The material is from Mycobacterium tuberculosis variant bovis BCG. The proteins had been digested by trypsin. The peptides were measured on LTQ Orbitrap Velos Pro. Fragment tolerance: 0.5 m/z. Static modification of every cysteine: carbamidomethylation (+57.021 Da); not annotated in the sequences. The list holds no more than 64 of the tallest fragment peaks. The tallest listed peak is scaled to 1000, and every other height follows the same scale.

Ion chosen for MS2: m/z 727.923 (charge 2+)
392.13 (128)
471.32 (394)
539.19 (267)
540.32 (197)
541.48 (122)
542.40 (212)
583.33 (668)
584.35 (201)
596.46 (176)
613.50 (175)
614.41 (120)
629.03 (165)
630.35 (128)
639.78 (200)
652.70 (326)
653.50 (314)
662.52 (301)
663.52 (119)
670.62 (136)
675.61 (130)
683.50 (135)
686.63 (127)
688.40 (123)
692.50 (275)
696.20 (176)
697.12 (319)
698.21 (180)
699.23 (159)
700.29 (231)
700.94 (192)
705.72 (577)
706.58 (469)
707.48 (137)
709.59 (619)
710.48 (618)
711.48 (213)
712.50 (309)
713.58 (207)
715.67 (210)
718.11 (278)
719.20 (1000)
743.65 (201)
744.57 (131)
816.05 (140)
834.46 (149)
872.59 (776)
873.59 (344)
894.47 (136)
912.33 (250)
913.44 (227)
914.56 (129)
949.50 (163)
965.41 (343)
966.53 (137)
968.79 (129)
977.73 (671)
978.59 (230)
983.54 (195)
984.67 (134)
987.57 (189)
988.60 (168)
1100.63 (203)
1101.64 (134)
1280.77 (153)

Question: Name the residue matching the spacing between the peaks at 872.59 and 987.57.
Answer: The step is 114.98; aspartate (D) has residue mass 115.03 and matches it.

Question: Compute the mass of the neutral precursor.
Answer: Mass (neutral) 1453.831 Da, computed as (m/z − 1.00728) × 2.

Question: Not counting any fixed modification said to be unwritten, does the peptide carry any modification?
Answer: No, nothing to report.

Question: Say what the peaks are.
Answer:
| m/z | ion |
|---|---|
| 630.35 | y6 |
| 743.65 | y7 |
| 872.59 | y8 |
| 987.57 | y9 |
| 1100.63 | y10 |
| 629.03 | y11 2+ |
| 583.33 | b5 |
| 712.50 | b6 |
| 1280.77 | b12 |
| 719.20 | p-H2O 2+ |
| 584.35 | b5 M+1 |
| 873.59 | y8 M+1 |
| 1101.64 | y10 M+1 |

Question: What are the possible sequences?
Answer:
- PTRLDELTLGLAR (confidence 0.99)